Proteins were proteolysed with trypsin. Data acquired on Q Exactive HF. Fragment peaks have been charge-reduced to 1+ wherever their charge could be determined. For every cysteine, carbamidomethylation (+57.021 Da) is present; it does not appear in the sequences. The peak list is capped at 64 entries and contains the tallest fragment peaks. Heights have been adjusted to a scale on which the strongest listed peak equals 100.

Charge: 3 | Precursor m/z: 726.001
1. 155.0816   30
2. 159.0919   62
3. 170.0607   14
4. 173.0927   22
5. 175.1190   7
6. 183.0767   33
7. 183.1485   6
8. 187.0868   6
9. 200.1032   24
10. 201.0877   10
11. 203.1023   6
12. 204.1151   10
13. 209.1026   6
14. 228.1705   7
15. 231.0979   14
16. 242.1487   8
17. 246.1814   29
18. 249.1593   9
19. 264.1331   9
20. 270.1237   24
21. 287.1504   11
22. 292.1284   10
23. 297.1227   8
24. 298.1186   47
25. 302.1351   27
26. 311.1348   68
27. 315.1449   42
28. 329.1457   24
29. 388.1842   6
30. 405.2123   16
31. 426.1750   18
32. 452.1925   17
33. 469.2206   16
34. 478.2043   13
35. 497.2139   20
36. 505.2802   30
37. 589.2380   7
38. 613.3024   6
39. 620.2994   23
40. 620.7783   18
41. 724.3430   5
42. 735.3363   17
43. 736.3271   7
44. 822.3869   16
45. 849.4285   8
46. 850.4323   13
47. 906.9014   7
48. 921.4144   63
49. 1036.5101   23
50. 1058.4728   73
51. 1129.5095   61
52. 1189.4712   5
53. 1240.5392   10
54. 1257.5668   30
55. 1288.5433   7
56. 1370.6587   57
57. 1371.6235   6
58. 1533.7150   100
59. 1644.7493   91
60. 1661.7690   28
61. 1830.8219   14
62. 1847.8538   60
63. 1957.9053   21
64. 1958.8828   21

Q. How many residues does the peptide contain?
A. It has 17 residues.

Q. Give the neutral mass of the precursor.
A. Taking the proton mass 1.00728 off the m/z and then multiplying by 3 gives 2174.981 Da.

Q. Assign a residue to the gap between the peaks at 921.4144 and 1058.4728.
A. The spacing of 137.0584 matches histidine (H), whose residue mass is 137.0589.

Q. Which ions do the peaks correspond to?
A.
1533.72: y12
1644.75: y13-NH3
1058.47: y8
311.13: b3-H2O
921.41: y7
159.09: imm W
1129.51: y9
1847.85: y14
1370.66: y11
315.14: int. QW
183.08: b2-H2O
505.28: y4
1257.57: y10
246.18: y2
1661.77: y13
329.15: b3
200.10: int. AQ
173.09: a2
1958.88: y15-NH3
1957.91: y15-H2O
497.21: b4-H2O
620.78: y10-NH3++
735.34: y6
405.21: int. QYL
822.39: y13-H2O++
1830.82: y14-NH3
287.15: int. QW-CO
1240.54: y10-NH3
292.13: int. QY
201.09: b2
264.13: int. QY-CO
242.15: int. LQ
228.17: y2-H2O
209.10: int. AH

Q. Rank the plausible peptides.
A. EAQWQYLQAHWDDCVVK, 0.99

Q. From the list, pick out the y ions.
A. y2, y4, y6, y7, y8, y9, y10, y11, y12, y13 and y14.

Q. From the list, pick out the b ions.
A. b2 and b3.

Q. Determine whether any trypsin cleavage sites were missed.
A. None were missed.